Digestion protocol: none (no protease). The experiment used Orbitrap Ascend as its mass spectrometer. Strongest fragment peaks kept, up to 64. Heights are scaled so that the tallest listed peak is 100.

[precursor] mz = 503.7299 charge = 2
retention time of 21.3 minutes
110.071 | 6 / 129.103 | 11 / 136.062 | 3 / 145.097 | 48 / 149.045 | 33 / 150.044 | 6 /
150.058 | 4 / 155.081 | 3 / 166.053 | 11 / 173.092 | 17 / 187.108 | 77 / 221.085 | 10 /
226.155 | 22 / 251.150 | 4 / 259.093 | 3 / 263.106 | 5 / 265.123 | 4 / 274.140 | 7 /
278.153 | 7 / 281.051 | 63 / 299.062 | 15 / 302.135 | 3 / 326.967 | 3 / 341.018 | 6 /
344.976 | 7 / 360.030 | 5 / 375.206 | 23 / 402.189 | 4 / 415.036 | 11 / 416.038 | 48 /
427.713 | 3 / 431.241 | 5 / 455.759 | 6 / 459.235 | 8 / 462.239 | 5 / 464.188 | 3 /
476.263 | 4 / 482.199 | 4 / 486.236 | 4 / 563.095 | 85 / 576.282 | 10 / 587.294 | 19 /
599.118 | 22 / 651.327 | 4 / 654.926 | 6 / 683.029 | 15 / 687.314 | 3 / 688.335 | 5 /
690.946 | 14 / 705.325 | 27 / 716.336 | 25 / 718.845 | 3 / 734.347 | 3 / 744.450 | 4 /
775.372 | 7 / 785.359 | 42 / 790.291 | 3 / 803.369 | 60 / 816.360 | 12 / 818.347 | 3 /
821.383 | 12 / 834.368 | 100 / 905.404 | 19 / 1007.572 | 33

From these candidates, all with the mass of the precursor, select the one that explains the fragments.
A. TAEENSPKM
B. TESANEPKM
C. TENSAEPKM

Answer: A

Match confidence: firm, 99%
Marked peaks: 145.097 (a2), 150.058 (y1), 155.081 (b2-18), 173.092 (b2), 274.140 (a3), 278.153 (y2), 302.135 (b3), 375.206 (y3), 462.239 (y4), 576.282 (y5), 687.314 (y6-18), 705.325 (y6), 816.360 (y7-18), 834.368 (y7), 905.404 (y8)